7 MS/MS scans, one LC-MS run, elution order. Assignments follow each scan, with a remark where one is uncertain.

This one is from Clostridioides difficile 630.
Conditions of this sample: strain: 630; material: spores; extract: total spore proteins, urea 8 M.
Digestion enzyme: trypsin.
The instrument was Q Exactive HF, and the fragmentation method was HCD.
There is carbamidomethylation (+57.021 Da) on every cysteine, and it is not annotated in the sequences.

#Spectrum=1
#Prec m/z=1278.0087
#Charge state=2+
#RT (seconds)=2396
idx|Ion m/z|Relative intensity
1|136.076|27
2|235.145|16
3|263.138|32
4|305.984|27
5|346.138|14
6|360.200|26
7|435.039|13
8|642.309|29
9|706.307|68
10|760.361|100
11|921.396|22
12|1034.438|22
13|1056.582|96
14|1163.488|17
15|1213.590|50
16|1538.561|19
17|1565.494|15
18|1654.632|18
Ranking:
  YVSFDTTSN(+0.98)SQCENCPSSEGQR isolated at M+1, tentative, 45%
  YVSFDTTSNSQ(+0.98)CENCPSSEGQR isolated at M+1, speculative, 10%
Annotation for the first candidate:
m/z 136.076: imm Y
m/z 235.145: a2
m/z 263.138: b2
m/z 360.200: y3
m/z 760.361: y7
m/z 1034.438: y9
m/z 1163.488: y10

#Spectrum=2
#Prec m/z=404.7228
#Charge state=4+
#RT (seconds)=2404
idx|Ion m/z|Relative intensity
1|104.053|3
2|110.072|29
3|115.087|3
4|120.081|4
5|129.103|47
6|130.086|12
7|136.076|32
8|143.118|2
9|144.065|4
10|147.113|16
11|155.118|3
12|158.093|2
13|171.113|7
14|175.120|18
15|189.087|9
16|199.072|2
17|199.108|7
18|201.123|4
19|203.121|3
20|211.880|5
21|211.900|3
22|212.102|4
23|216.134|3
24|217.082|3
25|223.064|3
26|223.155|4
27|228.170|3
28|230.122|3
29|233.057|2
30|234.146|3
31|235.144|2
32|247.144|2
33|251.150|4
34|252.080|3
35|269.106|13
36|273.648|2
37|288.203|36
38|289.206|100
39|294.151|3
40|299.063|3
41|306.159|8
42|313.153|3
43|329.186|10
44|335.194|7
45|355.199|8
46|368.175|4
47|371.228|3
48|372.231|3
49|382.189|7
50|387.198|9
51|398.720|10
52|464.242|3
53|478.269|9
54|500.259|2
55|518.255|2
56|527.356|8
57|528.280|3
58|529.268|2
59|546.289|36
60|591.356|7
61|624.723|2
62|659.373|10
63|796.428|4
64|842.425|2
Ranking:
  VKPTYVMHLPNTSK isolated at M+1, firm, 99%
Calculated mass: 1613.8599 Da | Residues whose order the peaks leave open: V1-K2, P3-V6, P10-N11
Annotation:
m/z 104.053: imm M
m/z 110.072: imm H
m/z 129.103: y1-18
m/z 130.086: y1-17
m/z 136.076: imm Y
m/z 147.113: y1
m/z 216.134: y2-18
m/z 228.170: b2
m/z 234.146: y2
m/z 273.648: y5(2+)
m/z 313.153: internal PNT
m/z 335.194: y3
m/z 368.175: internal VMH
m/z 382.189: internal MHL
m/z 398.720: y7(2+)
m/z 464.242: y8(2+)
m/z 528.280: y5-18
m/z 529.268: y5-17
m/z 546.289: y5
m/z 659.373: y6
m/z 796.428: y7

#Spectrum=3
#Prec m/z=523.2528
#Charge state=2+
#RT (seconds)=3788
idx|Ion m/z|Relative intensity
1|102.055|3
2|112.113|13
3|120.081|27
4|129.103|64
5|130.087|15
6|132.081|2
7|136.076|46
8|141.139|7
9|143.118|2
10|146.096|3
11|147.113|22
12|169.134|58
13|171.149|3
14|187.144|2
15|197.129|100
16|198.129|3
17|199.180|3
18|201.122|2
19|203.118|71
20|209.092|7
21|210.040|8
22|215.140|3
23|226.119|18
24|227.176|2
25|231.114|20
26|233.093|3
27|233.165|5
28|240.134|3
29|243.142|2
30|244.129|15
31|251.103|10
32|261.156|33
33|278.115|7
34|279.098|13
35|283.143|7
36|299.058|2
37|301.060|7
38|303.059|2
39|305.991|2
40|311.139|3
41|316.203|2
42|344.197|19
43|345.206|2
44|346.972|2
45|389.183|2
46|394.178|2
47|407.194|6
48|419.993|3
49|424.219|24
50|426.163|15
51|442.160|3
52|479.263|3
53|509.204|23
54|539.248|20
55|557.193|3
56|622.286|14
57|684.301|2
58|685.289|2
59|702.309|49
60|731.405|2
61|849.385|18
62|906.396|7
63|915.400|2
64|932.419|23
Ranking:
  (+26.02)-IGFYDYNK, good, 90%
Calculated mass: 1044.4916 Da | Error: -0.6 ppm | Residues whose order the peaks leave open: none
Annotation:
m/z 112.113: a1
m/z 120.081: imm F
m/z 129.103: y1-18
m/z 130.087: y1-17
m/z 136.076: imm Y
m/z 147.113: y1
m/z 169.134: a2
m/z 197.129: b2
m/z 244.129: y2-17
m/z 251.103: internal YD-28
m/z 261.156: y2
m/z 278.115: internal YN
m/z 279.098: internal YD
m/z 283.143: internal FY-28
m/z 311.139: internal FY
m/z 316.203: a3
m/z 344.197: b3
m/z 407.194: y3-17
m/z 424.219: y3
m/z 426.163: internal FYD
m/z 442.160: internal YDY
m/z 539.248: y4
m/z 622.286: b5
m/z 684.301: y5-18
m/z 685.289: y5-17
m/z 702.309: y5
m/z 849.385: y6
m/z 906.396: y7

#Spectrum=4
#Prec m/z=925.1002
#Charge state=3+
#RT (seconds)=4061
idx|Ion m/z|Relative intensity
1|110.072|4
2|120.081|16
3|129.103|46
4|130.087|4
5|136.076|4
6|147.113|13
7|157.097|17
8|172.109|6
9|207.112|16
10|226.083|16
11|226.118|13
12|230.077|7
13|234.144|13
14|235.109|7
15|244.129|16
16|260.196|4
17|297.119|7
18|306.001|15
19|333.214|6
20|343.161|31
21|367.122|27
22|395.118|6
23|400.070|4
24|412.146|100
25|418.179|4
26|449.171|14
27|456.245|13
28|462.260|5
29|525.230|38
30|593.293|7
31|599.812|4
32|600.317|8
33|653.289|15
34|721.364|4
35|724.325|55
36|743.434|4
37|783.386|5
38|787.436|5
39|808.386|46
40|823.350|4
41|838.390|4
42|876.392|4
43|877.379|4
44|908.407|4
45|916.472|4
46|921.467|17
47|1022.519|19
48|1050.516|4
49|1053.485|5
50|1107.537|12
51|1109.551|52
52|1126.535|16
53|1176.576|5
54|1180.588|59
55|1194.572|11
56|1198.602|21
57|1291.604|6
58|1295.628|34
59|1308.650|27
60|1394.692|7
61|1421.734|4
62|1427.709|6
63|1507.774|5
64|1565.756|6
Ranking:
  GVSFMENNAAWHGTAPNAEQAEQALK isolated at M+2, fair, 80%
Annotation:
m/z 110.072: imm H
m/z 120.081: imm F
m/z 129.103: a2
m/z 130.087: y1-17
m/z 147.113: y1
m/z 157.097: b2
m/z 226.118: b3-18
m/z 244.129: b3
m/z 260.196: y2
m/z 599.812: y11(2+)
m/z 600.317: y11(2+) iso1
m/z 787.436: y7
m/z 916.472: y8
m/z 1180.588: y11-18
m/z 1198.602: y11
m/z 1427.709: y14

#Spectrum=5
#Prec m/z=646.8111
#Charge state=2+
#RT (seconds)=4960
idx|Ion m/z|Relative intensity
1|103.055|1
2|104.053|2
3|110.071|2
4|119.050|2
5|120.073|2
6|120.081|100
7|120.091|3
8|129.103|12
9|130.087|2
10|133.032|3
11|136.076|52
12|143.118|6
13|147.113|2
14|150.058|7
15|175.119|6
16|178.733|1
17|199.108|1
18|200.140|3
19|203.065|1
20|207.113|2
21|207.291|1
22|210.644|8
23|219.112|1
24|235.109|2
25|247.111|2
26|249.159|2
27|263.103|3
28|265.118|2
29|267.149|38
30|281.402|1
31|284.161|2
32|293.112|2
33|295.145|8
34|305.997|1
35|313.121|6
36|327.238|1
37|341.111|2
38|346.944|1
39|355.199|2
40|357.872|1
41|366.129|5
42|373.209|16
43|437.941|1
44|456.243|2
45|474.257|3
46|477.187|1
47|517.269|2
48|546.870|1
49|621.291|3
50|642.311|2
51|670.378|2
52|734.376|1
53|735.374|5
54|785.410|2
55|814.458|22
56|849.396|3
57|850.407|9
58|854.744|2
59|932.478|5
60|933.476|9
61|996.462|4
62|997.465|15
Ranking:
  FFFDIM(+15.99)TPEK isolated at M+2, good, 95%
Calculated mass: 1289.6002 Da | Residues whose order the peaks leave open: P8-E9
Annotation:
m/z 104.053: imm M
m/z 120.081: imm F
m/z 129.103: y1-18
m/z 130.087: y1-17
m/z 147.113: y1
m/z 199.108: internal TP
m/z 235.109: internal FD-28
m/z 263.103: internal FD
m/z 267.149: a2
m/z 295.145: b2
m/z 355.199: y3-18
m/z 373.209: y3
m/z 456.243: y4-18
m/z 474.257: y4
m/z 621.291: y5
m/z 670.378: y6-64
m/z 734.376: y6
m/z 735.374: y6 iso1
m/z 785.410: y7-64
m/z 849.396: y7
m/z 850.407: y7 iso1
m/z 932.478: y8-64
m/z 933.476: y8-64 iso1
m/z 996.462: y8
m/z 997.465: y8 iso1

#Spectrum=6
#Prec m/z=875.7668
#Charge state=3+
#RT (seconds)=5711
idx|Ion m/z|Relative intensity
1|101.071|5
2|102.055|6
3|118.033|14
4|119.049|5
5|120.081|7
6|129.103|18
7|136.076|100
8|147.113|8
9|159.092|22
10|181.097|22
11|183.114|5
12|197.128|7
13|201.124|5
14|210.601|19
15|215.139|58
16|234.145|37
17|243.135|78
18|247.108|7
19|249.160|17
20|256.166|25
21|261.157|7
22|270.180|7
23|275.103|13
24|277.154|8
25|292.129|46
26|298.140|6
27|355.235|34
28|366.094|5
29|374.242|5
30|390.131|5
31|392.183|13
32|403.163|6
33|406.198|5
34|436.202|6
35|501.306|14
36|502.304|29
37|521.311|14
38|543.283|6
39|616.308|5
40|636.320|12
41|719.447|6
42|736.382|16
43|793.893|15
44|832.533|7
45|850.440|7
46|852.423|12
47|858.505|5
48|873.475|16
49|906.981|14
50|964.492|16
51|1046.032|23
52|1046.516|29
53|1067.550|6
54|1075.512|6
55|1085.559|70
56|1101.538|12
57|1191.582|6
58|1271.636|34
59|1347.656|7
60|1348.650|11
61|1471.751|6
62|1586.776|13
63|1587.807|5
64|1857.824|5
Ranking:
  IEYQYDLIDSIWPDRPALSDSK isolated at M+1, firm, 99%
Calculated mass: 2623.2806 Da | Residues whose order the peaks leave open: I1-E2, S10-I11, P13-D14, R15-L18, S19-D20
Annotation:
m/z 101.071: imm Q
m/z 102.055: imm E
m/z 129.103: y1-18
m/z 136.076: imm Y
m/z 147.113: y1
m/z 159.092: imm W
m/z 183.114: internal SI-18
m/z 201.124: internal SI
m/z 215.139: a2
m/z 234.145: y2
m/z 243.135: b2
m/z 292.129: internal YQ
m/z 392.183: internal YDL
m/z 406.198: b3
m/z 436.202: y4
m/z 543.283: y10(2+)
m/z 636.320: y11(2+)
m/z 736.382: y13(2+)
m/z 793.893: y14(2+)
m/z 850.440: y15(2+)
m/z 873.475: y8
m/z 906.981: y16(2+)
m/z 964.492: y17(2+)
m/z 1046.032: y18(2+)
m/z 1067.550: y10-18
m/z 1085.559: y10
m/z 1101.538: y19-17(2+)
m/z 1191.582: y20(2+)
m/z 1271.636: y11
m/z 1471.751: y13
m/z 1586.776: y14

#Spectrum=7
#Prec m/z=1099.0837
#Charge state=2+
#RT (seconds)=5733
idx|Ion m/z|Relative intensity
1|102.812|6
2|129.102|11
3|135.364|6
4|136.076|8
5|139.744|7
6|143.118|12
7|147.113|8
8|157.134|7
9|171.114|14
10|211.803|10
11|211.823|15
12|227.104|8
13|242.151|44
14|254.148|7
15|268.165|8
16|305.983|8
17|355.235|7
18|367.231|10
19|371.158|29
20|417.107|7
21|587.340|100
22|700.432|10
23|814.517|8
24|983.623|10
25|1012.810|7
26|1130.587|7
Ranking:
  GLAVEETYADYAVLIPETIK isolated at M+2, good, 90%
Calculated mass: 2194.1409 Da | Residues whose order the peaks leave open: G1-L2, V4-Y11, A12-L14, P16-I19
Annotation:
m/z 129.102: y1-18
m/z 136.076: imm Y
m/z 143.118: a2
m/z 147.113: y1
m/z 171.114: b2
m/z 227.104: internal PE
m/z 242.151: b3
m/z 587.340: y5
m/z 700.432: y6
m/z 983.623: y9